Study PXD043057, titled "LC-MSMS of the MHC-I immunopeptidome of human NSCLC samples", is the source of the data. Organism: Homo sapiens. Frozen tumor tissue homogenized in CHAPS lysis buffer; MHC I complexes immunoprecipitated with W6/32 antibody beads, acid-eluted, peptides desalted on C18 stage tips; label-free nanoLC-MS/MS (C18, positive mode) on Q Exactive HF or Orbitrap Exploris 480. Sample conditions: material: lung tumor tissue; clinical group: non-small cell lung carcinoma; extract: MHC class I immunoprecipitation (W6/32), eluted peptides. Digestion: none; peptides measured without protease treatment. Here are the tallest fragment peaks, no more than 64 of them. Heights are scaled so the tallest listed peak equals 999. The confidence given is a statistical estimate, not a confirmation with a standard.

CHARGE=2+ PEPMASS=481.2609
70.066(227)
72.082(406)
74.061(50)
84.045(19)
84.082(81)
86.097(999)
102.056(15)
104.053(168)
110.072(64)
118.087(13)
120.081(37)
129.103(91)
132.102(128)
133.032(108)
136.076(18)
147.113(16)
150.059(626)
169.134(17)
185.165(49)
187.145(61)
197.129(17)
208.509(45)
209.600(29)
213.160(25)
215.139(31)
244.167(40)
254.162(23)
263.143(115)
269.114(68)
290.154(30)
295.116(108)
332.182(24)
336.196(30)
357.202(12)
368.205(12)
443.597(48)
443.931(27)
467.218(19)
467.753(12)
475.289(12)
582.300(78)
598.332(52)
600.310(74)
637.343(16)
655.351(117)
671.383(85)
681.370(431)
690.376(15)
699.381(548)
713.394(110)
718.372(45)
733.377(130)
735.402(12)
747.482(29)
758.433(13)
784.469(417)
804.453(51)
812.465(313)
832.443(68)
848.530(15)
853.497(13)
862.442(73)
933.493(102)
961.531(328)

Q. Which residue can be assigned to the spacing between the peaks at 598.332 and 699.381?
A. The two peaks differ by 101.049; this matches threonine (T), residue mass 101.048.

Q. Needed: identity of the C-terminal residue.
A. It is methionine (M).

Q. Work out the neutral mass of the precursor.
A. Result 960.507 Da; calc: (m/z − 1.00728) × 2.

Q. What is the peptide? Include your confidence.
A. VPRSGTTLM
Conf.: almost certain, 98%
Competing matches: -

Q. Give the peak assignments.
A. 70.066 (imm P), 72.082 (imm V), 74.061 (imm T), 86.097 (imm L/I), 104.053 (imm M), 150.059 (y1), 169.134 (a2), 187.145 (internal-TL-28), 197.129 (b2), 215.139 (internal-TL), 254.162 (internal-PR), 263.143 (y2), 598.332 (b6), 600.310 (internal-PRSGTT), 671.383 (a7), 681.370 (b7-18), 699.381 (b7), 784.469 (a8), 812.465 (b8), 862.442 (y8)

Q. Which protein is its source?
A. Protein-tyrosine sulfotransferase 1 (TPST1, O60507), residues 77 to 85 (shared; other genes: 1).

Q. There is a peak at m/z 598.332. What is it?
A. At m/z 598.332: b6, corresponding to the first 6 residues (VPRSGT), charge 1+.

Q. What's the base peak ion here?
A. The peak at m/z 86.097 is imm L/I: the immonium ion of leucine or isoleucine.

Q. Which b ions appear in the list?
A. b2, b6, b7 and b8.